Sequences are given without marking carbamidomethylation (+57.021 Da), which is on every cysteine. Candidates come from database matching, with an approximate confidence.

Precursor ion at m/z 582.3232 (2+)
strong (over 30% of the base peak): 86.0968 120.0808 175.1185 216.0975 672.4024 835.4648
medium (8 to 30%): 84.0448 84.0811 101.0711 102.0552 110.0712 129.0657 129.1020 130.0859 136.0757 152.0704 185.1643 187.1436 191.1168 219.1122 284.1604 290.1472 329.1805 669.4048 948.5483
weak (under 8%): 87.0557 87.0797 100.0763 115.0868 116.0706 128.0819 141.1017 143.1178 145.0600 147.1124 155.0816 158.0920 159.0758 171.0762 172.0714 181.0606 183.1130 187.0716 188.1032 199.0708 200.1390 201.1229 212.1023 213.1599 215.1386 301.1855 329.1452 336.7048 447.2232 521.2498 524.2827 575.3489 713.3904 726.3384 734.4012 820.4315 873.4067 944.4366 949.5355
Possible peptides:
* TNIYPTVSLR: 95%
Modifications: none | Theoretical neutral mass: 1162.6346 Da | Protein: Bacterial transferase hexapeptide repeat protein (HMP0721_0687, E6MFA4) | Species: Pseudoramibacter alactolyticus | Measured neutral mass: 1162.632 Da | Order not fixed by the main ion series: T1-N2, T6-L9
Annotated peaks: b2 (216.0975); y6 (672.4024); immonium L/I (86.0968); y7 (835.4648); y1 (175.1185); b3 (329.1805); y8 (948.5483); immonium Y (136.0757); b2-NH3 (199.0708); a2 (188.1032); y6++ (336.7048); int. TV (201.1229); a3 (301.1855); y5 (575.3489); y1-NH3 (158.0920); immonium N (87.0557); int. TV-H2O (183.1130)

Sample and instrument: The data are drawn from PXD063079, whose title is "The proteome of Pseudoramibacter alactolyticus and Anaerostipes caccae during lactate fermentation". The study covers Anaerostipes caccae and Pseudoramibacter alactolyticus. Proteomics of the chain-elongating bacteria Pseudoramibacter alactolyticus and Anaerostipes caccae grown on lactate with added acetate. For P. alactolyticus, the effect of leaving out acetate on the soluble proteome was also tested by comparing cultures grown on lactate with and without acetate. The sample: material: cells; time: mid-exponential phase. Enzyme used for proteolysis: trypsin. Instrument and fragmentation method: Q Exactive, HCD.